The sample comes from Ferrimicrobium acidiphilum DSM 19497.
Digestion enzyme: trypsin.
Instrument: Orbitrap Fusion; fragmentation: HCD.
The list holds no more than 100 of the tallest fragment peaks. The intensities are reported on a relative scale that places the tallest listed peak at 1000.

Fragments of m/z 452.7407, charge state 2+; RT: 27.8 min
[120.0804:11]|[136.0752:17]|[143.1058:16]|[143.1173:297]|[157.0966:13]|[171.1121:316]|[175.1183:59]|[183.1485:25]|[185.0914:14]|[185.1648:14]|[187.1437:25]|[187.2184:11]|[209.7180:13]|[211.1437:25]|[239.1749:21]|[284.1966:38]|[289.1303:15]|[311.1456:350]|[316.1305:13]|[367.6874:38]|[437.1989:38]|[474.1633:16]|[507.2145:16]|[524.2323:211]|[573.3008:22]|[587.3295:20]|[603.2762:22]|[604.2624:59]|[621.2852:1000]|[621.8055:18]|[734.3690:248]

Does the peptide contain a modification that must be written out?
No, none to report.

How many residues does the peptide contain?
The peptide has 8 residues.

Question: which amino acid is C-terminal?
Arginine, written R.

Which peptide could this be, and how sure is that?
AVLPSMMR, probability 0.99

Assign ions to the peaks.
175.1183 y1
437.1989 y3
524.2323 y4
621.2852 y5
311.1456 y5++
734.3690 y6
367.6874 y6++
171.1121 b2
284.1966 b3
289.1303 y2-NH3
603.2762 y5-H2O
604.2624 y5-NH3
143.1173 a2
157.0966 int(PS-CO)
183.1485 int(LP-CO)
185.0914 int(PS)
211.1437 int(LP)
316.1305 int(PSM)

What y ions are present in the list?
y1, y3, y4, y5 and y6.

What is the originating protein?
3-oxoacyl-[acyl-carrier-protein] reductase FabG1 (fabG12, A0A0D8FS18), residues 111 to 118.

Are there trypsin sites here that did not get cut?
The peptide contains none.